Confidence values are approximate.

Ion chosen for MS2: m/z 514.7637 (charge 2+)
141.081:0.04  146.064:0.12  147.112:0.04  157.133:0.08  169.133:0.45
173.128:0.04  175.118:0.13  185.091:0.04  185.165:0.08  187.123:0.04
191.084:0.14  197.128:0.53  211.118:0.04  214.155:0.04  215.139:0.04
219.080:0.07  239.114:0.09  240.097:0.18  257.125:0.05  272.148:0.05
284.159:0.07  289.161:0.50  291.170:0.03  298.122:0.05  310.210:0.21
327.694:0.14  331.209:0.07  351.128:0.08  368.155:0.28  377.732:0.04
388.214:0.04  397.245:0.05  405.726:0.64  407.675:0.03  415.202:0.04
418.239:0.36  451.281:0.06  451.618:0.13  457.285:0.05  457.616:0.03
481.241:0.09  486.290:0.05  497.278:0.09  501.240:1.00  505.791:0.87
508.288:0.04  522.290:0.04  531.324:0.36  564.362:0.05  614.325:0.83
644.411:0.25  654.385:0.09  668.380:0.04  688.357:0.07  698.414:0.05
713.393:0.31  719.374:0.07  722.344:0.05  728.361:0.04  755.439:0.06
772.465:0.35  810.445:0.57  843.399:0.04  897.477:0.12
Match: MSPVLPDNR
Reliability: firm, 99%
Next best: none found
PTMs: none | Molecular formula: C43H73N13O14S | Theoretical neutral mass: 1027.5121 Da | Matched intensity: 54% | Precursor neutral mass: 1027.513 Da | Order not fixed by the main ion series: P6-D7
Peak assignments: internal-PV-CO 169.13; y(1) 175.12; internal-SP 185.09; a(2) 191.08; internal-PV 197.13; b(2) 219.08; internal-SPV 284.16; y(2) 289.16; b(3)-H2O 298.12; internal-PVL 310.21; internal-SPVL 397.25; y(7) 2+ 405.73; b(4) 415.20; y(4) 501.24; internal-PVLPD 522.29; y(5) 614.33; y(6) 713.39; y(7) 810.45; y(8) 897.48

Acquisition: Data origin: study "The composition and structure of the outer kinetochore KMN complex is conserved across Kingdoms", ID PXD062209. Sample organism: Arabidopsis thaliana. Sample details: material: cell suspension culture; extract: GSrhino affinity purification, on-bead digest. Proteolytic enzyme: trypsin. These spectra were measured on Q Exactive.